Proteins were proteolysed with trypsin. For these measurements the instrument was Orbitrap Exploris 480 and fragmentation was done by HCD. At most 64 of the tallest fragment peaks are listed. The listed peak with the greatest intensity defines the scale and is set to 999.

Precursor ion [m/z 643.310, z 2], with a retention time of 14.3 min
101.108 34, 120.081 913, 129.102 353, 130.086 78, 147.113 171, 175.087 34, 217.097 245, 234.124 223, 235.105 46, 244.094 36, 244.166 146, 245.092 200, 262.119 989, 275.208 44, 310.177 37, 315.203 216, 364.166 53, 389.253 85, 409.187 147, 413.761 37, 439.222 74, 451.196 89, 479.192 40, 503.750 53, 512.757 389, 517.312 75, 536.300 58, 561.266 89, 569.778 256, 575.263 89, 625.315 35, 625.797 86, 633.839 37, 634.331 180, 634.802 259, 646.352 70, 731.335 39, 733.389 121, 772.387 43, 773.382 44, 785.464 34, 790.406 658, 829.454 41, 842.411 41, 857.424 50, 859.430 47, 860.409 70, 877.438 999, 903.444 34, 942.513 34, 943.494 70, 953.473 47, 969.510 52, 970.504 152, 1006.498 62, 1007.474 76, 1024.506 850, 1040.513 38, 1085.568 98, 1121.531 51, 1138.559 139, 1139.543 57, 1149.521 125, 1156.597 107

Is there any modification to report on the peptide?
No, none.

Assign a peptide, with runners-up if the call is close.
FNFSGSEQNKK (0.90)

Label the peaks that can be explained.
y1+ +K = 147.113; y2+ +K = 275.208; y3+ +N = 389.253; y4+ +Q = 517.312; y5+ +E = 646.352; y6+ +S = 733.389; y7+ +G = 790.406; y8+ +S = 877.438; y8++ = 439.222; y9+ +F = 1024.506; y9++ = 512.757; y10+ +N = 1138.559; y10++ = 569.778; b2+ +FN = 262.119; b3+ +F = 409.187; y1-H2O+ = 129.102; y1-NH3+ = 130.086; y7-NH3+ = 773.382; y8-H2O+ = 859.430; y8-NH3+ = 860.409; y9-H2O+ = 1006.498; y9-NH3+ = 1007.474; y9-H2O++ = 503.750; y10-NH3+ = 1121.531; y10-NH3++ = 561.266; b2-NH3+ = 245.092; b4-NH3+ = 479.192; a2+ = 234.124; prec-NH3++ = 634.802; imm(K) = 101.108; imm(F) = 120.081

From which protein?
Energy-dependent translational throttle protein EttA (ettA, F0RAF7, Cellulophaga lytica), residues 440 to 450.

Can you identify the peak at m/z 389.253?
The ion y3+ accounts for m/z 389.253: the last 3 residues (NKK), charge 1+.

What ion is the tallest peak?
The ion y8+ accounts for m/z 877.438: the last 8 residues (SGSEQNKK), charge 1+.